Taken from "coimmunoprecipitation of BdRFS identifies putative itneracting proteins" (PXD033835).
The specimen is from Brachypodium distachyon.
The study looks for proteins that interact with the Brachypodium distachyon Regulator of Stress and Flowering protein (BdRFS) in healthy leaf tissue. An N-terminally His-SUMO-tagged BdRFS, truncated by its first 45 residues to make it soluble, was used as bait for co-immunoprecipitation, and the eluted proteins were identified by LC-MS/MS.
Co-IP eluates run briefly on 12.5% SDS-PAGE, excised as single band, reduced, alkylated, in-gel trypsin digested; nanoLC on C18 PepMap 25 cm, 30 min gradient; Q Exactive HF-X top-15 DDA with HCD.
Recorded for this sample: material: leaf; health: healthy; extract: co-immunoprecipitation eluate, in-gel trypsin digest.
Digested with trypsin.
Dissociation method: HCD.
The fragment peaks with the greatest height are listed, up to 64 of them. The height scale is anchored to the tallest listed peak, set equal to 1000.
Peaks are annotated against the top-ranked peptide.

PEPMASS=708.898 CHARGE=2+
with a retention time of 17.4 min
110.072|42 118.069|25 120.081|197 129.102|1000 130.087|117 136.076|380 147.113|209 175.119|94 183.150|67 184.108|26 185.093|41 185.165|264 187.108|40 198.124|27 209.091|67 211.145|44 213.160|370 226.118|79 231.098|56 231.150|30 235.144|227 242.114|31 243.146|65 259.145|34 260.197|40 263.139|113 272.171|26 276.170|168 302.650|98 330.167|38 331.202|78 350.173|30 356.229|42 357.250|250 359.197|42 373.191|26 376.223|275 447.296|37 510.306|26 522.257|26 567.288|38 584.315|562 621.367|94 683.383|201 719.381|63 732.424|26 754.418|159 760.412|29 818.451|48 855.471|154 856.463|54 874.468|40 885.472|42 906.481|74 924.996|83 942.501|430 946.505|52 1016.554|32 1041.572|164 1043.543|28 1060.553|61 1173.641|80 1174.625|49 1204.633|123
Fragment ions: {"y6": 584.32, "y10": 942.50, "immonium Y": 136.08, "b2": 213.16, "b3": 376.22, "a2": 185.17, "VY-CO internal": 235.14, "y7": 683.38, "y11": 1041.57, "y8": 754.42, "y9": 855.47, "y12": 1204.63, "VY internal": 263.14, "y1": 175.12, "PAG internal": 226.12, "SP internal": 185.09, "VS internal": 187.11, "y6-NH3": 567.29, "GSP internal": 242.11, "YVS internal": 350.17, "y2": 272.17}
Peptide call: LVYVSTAVPAGSPR, probability 99%
Molecular formula: C64H105N17O19
Monoisotopic mass: 1415.7773 Da
Explained intensity: 50%
Bonds covered: 9 of 13
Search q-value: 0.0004
Protein match: Dipeptidylpeptidase IV N-terminal domain-containing protein (BRADI_1g02270v3, A0A0Q3GP71)
Taxon: Brachypodium distachyon
Observed mass: 1415.781 Da
Residues whose order the peaks leave open: L1-V2, P9-S12